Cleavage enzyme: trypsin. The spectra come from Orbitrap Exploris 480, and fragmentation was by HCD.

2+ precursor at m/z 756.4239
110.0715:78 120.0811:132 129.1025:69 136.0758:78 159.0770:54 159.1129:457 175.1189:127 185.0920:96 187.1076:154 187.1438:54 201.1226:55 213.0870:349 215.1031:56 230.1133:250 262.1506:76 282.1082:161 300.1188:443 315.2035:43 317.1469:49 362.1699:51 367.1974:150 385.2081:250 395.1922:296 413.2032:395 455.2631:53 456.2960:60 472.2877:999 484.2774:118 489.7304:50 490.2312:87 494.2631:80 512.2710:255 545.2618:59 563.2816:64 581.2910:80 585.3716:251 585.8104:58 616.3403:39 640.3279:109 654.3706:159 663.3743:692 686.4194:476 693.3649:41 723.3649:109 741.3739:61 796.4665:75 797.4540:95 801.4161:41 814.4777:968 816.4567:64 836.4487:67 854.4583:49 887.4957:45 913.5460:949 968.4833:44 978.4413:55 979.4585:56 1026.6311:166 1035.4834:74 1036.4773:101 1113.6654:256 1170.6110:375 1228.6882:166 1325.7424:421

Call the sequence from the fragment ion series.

Precursor neutral mass is 1510.833 Da (m/z 756.4239, charge state 2+).

We read the y series from the C-terminus, starting from water plus a proton (19.018):
y1 175.1189: +156.1011 = R
y2 262.1506: +87.0317 = S
y4 472.2877: +210.1371 = maybe L/I + P; order not shown
y5 585.3716: +113.0839 = L/I
y6 686.4194: +101.0478 = T
y7 814.4777: +128.0583 = Q
y8 913.5460: +99.0683 = V
y9 1026.6311: +113.0851 = L/I
y10 1113.6654: +87.0343 = S
y11 1228.6882: +115.0228 = D
y12 1325.7424: +97.0542 = P
From the last y ion up to MH+: 186.10 = maybe W, or S + V; order not shown

Result: [186.10 Da]PDSLVQTL[210.1371 Da]SR, incomplete where a mass is shown. Any L could be I.

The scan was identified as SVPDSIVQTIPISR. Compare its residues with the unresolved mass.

SV weighs 186.100, for the gap of 186.10.
PI weighs 210.137, for the gap of 210.1371.
The whole peptide comes to 1510.836 Da, against 1510.833 measured.

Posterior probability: 0.99
Identified fragments: 159.1129 [a2]; 175.1189 [y1]; 185.0920 [int PD-CO]; 187.1076 [b2]; 201.1226 [int SI]; 213.0870 [int PD]; 230.1133 [int QT]; 262.1506 [y2]; 282.1082 [int PDS-H2O]; 300.1188 [int PDS]; 413.2032 [int PDSI]; 455.2631 [y4-NH3]; 472.2877 [y4]; 512.2710 [int PDSIV]; 581.2910 [b6-H2O]; 585.3716 [y5]; 640.3279 [int PDSIVQ]; 654.3706 [y12-H2O²⁺]; 663.3743 [y12²⁺]; 686.4194 [y6]; 796.4665 [y7-H2O]; 797.4540 [y7-NH3]; 814.4777 [y7]; 913.5460 [y8]; 1026.6311 [y9]; 1113.6654 [y10]; 1228.6882 [y11]; 1325.7424 [y12]